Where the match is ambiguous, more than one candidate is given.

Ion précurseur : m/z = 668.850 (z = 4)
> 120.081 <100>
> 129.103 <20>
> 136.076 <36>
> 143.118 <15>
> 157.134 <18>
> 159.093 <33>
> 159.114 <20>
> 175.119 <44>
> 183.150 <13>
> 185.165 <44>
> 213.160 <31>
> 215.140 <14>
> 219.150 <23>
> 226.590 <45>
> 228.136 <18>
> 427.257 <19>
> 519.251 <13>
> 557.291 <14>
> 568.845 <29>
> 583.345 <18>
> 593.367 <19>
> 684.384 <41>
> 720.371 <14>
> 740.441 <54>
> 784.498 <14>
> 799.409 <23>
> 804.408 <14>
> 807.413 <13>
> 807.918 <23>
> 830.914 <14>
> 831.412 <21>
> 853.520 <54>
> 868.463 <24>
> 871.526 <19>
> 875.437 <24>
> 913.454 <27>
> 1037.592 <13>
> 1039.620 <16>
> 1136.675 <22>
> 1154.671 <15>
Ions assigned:
y1+ 175.119
y4+ 519.251
y6+ 804.408
y7+ 875.437
y14++ 830.914
b2+ 228.136
b5+ 557.291
imm F 120.081
imm W 159.093
y14++ isotope 831.412
Best match: LNTEVLGVSVDSVFSHLAWVQTDR
How sure: 0.90
Modifications: none
Elemental formula: C119H186N32O38
Calculated monoisotopic mass: 2671.3606 Da
Explained intensity: 29%
Bonds covered: 7 of 23
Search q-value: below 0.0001
Observed mass: 2671.371 Da
Residues the ladder does not order: L1-N2, T3-V5, L6-V10, D11-L17, W19-V20, Q21-D23
Probably mixed in: KITNLTLSPSVIFGYLLK/3 at m/z 669.74, with y5+ 593.367, b7+ 784.498, y7+ 853.520, b8+ 871.526, y9+ 1039.620, y10+ 1136.675, b11+ 1154.671

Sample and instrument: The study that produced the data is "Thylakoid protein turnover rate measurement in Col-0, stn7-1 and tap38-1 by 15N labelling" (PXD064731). Organism(s): Arabidopsis thaliana. The study asks how state transitions affect thylakoid protein turnover in Arabidopsis. In vivo 15N labelling was used to measure turnover rates in wild type Col-0 and in stn7-1 and tap38-1 knockout mutants, which are locked in State I and State II respectively. Only two wild-type runs, at labelling time points T0 and T1, are present here. Recorded for this sample: strain: Col-0; genotype: wild type; treatment: 15N metabolic labelling. Cleavage enzyme: trypsin. The instrument in this experiment was Orbitrap Exploris 240; ions were fragmented by HCD.